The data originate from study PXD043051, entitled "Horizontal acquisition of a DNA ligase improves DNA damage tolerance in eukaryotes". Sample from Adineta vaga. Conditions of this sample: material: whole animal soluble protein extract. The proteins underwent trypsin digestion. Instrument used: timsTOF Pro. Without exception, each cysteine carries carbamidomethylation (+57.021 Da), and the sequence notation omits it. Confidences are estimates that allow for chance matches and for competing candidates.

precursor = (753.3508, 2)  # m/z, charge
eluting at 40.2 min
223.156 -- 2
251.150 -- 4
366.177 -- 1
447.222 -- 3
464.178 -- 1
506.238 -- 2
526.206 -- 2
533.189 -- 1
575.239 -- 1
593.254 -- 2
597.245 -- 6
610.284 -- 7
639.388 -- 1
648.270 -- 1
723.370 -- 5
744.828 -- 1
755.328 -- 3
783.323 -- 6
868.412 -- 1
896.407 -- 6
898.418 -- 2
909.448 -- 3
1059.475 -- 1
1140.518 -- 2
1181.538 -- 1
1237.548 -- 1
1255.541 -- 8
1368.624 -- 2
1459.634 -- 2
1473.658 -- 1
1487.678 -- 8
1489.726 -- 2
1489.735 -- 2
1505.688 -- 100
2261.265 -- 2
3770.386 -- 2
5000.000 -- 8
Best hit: HLDCAWIYGNEK
Match confidence: tentative
Not ruled out: HIDCAWIYGNEK - doubtful; HLDCAWLYGNEK - doubtful
These differ only by I and L, which have the same mass.
Observed mass: 1504.687 Da
Annotation for the first candidate:
* 223.156 = a2
* 251.150 = b2
* 366.177 = b3
* 447.222 = y4
* 464.178 = int(YGNE)
* 526.206 = b4
* 593.254 = y5-NH3
* 597.245 = b5
* 610.284 = y5
* 723.370 = y6
* 744.828 = p-NH3++
* 755.328 = a6
* 783.323 = b6
* 868.412 = a7
* 896.407 = b7
* 909.448 = y7
* 1059.475 = b8
* 1140.518 = y9
* 1255.541 = y10
* 1368.624 = y11
* 1505.688 = p